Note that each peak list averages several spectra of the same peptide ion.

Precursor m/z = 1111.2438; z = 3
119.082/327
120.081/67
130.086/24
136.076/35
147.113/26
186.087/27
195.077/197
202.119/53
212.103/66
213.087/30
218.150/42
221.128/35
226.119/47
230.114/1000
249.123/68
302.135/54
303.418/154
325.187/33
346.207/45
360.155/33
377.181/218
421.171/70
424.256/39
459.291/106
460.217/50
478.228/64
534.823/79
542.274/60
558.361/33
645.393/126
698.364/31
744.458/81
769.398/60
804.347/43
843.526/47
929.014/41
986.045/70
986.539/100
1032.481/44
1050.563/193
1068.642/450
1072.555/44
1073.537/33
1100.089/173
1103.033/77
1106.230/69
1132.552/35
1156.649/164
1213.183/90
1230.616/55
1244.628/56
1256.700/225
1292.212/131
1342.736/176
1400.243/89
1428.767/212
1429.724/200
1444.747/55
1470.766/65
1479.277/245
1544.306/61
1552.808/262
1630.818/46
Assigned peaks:
- 147.113: y1
- 218.150: y2
- 346.207: y3
- 459.291: y4
- 558.361: y5
- 645.393: y6
- 744.458: y7
- 843.526: y8
- 1068.642: y10
- 534.823: y10++
- 230.114: b2
- 377.181: b3
- 478.228: b4
- 1132.552: b21++
- 130.086: y1-NH3
- 212.103: b2-H2O
- 213.087: b2-NH3
- 360.155: b3-NH3
- 460.217: b4-H2O
- 804.347: b8-H2O
- 202.119: a2
- 325.187: internal PQV
- 421.171: internal FTGD
- 424.256: internal PQVV
- 120.081: Imm-F
Plausible peptides: {"TQFTGDTASLLVEN(deam)GRGN(deam)TLWPQVVSVLQAK": 0.90}
Modified residues: deamidation on N14 and deamidation on N18 | Molecular formula: C147H235N39O49 | Bond coverage: 12 of 30 | Protein's organism: Escherichia coli

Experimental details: Derived from Escherichia coli. The fragments were produced by HCD.